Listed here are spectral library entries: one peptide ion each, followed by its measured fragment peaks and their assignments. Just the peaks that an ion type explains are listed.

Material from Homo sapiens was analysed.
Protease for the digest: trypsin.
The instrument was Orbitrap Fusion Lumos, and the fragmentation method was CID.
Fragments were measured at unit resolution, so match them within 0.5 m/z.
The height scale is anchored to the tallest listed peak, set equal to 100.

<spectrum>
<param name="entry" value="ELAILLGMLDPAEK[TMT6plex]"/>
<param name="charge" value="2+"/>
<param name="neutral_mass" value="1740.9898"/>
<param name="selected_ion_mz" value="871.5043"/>
<mz>673.39 788.39 954.57 1069.53 841.45 1089.49 901.49 1032.53 653.34 540.27 1202.62 710.44 823.57 376.26 955.43 789.41 1315.71 427.28 409.21 1366.88 1090.44 1070.48 842.37 522.36 692.38 674.36 936.62 635.38 862.39 902.53 625.39 654.33 1033.36 926.58 505.23</mz>
<ab>100 93 63 58 49 48 36 18 17 15 11 11 10 8 8 8 8 7 7 7 7 7 6 6 6 5 5 5 5 5 5 4 4 3 3</ab>
<assignment>"y4" "y5" "b9" "b10" "b8" "y8" "y6" "y7" "b6" "b5" "y9" "b7" "b8-H2O" "y1" "b9 isotope" "y5 isotope" "y10" "b4" "b4-H2O" "b13" "y8 isotope" "b10 isotope" "b8 isotope" "b5-H2O" "b7-H2O" "y4 isotope" "b9-H2O" "b6-H2O" "prec-H2O 2+" "y6 isotope" "a6" "b6 isotope" "y7 isotope" "a9" "y2"</assignment>
</spectrum>
Match probability: 0.99

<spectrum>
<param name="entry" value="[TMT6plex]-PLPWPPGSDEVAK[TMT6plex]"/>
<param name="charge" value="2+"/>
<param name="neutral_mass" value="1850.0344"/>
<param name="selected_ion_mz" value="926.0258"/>
<mz>1128.57 440.28 723.37 1411.70 695.36 675.33 412.29 376.32 934.54 676.43 1176.57 441.35 935.47 1110.51 1031.53 657.32 917.26</mz>
<ab>100 82 70 50 38 33 30 19 18 16 16 14 12 12 10 10 9</ab>
<assignment>"y9" "b2" "b4" "y11" "a4" "y4" "a2" "y1" "y7" "y4 isotope" "b9" "b2 isotope" "y7 isotope" "y9-H2O" "y8" "y4-H2O" "prec-H2O 2+"</assignment>
</spectrum>
Match probability: 0.99